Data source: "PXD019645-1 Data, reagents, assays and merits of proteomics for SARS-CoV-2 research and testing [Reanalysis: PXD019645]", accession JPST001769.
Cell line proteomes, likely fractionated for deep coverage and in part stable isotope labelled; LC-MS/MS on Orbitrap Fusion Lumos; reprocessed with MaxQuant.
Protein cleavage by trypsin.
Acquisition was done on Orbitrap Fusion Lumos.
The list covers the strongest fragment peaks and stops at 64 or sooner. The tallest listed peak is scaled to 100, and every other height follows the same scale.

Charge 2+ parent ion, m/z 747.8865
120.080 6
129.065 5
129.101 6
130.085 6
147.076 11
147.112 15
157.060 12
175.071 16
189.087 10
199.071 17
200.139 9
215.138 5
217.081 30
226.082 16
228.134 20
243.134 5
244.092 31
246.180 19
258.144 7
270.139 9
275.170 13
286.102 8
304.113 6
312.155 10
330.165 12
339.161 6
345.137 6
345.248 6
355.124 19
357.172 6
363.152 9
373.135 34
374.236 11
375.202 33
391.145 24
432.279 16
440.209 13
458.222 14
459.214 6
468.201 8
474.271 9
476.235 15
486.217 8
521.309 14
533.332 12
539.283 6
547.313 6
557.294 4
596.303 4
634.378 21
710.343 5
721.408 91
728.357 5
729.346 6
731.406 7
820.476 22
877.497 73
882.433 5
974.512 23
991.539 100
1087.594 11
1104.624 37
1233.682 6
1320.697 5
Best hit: SSSELNGVSTTSVVK 0.99
PTMs: none
Elemental formula: C61H107N17O26
Calculated monoisotopic mass: 1493.7573 Da
Error: +0.8 ppm
Matched intensity: 73%
Backbone bonds with an ion: 12 of 14
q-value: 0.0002
Order taken from the database: S3-E4
Annotated peaks:
mz,ion
147.112,y1
246.180,y2
345.248,y3
432.279,y4
533.332,y5
634.378,y6
721.408,y7
820.476,y8
877.497,y9
991.539,y10
1104.624,y11
1320.697,y13
175.071,b2
391.145,b4
129.101,y1-H2O
130.085,y1-NH3
974.512,y10-NH3
1087.594,y11-NH3
157.060,b2-H2O
244.092,b3-H2O
373.135,b4-H2O
486.217,b5-H2O
147.076,a2
363.152,a4
189.087,int(ST)
199.071,int(SE-H2O)
200.139,int(LN-CO)
215.138,int(EL-CO)
217.081,int(SE)
228.134,int(LN)
243.134,int(EL)
286.102,int(SSE-H2O)
304.113,int(SSE)
312.155,int(SEL-H2O)
330.165,int(SEL)